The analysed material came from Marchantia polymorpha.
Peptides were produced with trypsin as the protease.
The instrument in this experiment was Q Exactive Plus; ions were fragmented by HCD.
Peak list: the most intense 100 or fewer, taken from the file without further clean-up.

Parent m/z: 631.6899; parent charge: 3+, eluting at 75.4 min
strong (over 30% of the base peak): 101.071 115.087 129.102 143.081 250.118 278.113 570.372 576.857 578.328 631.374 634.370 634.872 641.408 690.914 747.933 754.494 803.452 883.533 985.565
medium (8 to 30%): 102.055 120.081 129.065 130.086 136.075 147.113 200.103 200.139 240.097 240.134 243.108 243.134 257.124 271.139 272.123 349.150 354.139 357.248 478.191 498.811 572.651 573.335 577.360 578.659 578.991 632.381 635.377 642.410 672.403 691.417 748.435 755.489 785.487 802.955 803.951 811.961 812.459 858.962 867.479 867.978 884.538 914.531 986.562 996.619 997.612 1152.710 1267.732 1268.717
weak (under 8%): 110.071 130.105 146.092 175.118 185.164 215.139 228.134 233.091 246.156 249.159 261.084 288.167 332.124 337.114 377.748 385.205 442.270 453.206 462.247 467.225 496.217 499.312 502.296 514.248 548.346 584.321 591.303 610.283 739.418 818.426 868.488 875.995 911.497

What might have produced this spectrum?
AAQQNLN[Deamidated]GVLELAGRPIK (prob. 99%)

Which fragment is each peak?
immonium Q: 101.071
immonium E: 102.055
a2: 115.087
internal AG: 129.065
y1-H2O: 129.102
y1-NH3: 130.086
y1-H2O+i: 130.105
b2: 143.081
y1: 147.113
internal AQ: 200.103
internal NL-CO: 200.139
internal LE-CO: 215.139
internal NL: 228.134
internal QN: 243.108
internal LE: 243.134
internal QQ: 257.124
b3: 271.139
internal N[Deamidated]GV: 272.123
y3: 357.248
y7²⁺: 377.748
internal LN[Deamidated]GV: 385.205
y8²⁺: 442.270
b5-NH3: 496.217
y9²⁺: 498.811
y9²⁺+i: 499.312
y10²⁺: 548.346
y5: 570.372
y11²⁺: 576.857
y11²⁺+i: 577.360
y12²⁺: 634.370
y12²⁺+i: 634.872
y12²⁺+2i: 635.377
y6: 641.408
y6+i: 642.410
y13²⁺: 690.914
y13²⁺+i: 691.417
y14-NH3²⁺: 739.418
y14²⁺: 747.933
y14²⁺+i: 748.435
y7: 754.494
y15-H2O²⁺: 802.955
y15-NH3²⁺: 803.452
y15-NH3²⁺+i: 803.951
y15²⁺: 811.961
y15²⁺+i: 812.459
y16-NH3²⁺: 867.479
y16-NH3²⁺+i: 867.978
y16²⁺: 875.995
y8: 883.533
y8+i: 884.538
y9: 996.619
y11: 1152.710
y12: 1267.732